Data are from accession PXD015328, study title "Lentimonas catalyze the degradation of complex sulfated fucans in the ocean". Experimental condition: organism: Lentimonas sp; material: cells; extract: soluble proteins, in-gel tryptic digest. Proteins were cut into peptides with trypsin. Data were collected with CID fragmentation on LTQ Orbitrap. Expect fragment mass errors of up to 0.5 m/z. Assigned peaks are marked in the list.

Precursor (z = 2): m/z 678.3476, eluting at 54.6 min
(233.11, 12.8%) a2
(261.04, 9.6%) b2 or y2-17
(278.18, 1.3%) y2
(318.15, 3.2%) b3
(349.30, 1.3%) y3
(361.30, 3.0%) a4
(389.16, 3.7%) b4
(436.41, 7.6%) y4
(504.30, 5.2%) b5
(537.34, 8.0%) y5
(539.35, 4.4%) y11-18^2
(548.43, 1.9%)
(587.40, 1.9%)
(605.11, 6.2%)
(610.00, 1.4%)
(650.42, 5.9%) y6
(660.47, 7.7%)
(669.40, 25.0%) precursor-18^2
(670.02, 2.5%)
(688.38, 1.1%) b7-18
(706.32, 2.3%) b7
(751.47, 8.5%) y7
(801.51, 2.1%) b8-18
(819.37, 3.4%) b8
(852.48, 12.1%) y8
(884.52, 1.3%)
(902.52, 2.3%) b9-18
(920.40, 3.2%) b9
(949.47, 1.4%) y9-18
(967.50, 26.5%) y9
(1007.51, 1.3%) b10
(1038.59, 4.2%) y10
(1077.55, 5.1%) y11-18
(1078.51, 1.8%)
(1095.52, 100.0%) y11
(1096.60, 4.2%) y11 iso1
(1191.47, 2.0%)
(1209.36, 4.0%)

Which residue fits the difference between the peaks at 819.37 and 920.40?
A residue mass of 101.05, that of threonine (T), matches the observed gap of 101.03.

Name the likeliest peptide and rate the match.
1. FIGADTTLTSAMK | 99%

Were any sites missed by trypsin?
Count: 0.

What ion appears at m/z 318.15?
m/z 318.15 is b3: the first 3 residues (FIG), charge 1+.

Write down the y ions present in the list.
y2, y3, y4, y5, y6, y7, y8, y9, y10 and y11.

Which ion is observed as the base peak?
The m/z 1095.52 peak is y11, meaning the last 11 residues (GADTTLTSAMK), charge 1+.